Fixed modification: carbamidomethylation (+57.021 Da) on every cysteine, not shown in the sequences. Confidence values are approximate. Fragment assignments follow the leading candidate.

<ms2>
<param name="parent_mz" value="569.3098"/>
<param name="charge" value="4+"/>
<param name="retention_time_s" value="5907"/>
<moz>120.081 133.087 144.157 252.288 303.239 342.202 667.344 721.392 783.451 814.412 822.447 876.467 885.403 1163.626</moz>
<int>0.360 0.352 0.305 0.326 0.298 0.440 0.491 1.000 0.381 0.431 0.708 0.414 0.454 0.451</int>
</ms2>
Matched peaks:
- y6, 721.392
- y7 +T, 822.447
- y10 +DIL, 1163.626
- b5, 667.344
- b7 +M[+15.9949]A, 885.403
- internal-IID, 342.202
- Imm-F, 120.081
First choice: KEVYFM[+15.9949]AIIDILTPYDAKK
Match confidence: 0.90
Modifications: oxidation on M6
Elemental formula: C107H168N22O30S
Calculated mass: 2273.2017 Da
Matched intensity: 61%
Source protein: Phosphatidylinositol 5-phosphate 4-kinase type-2 beta (Pip4k2b, O88377)
Location: 360-378
Protein's organism: Rattus norvegicus
Residues whose order the peaks leave open: K1-F5, M6-A7, D10-L12, P14-K19

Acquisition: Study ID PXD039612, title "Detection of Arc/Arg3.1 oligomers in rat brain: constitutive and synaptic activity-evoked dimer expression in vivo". Source species: Rattus norvegicus. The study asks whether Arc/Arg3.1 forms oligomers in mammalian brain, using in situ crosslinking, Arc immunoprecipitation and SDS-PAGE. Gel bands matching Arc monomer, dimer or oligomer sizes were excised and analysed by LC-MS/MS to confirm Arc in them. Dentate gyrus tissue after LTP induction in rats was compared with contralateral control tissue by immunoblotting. The sample was digested using trypsin. Instrument: Orbitrap Exploris 480, HCD.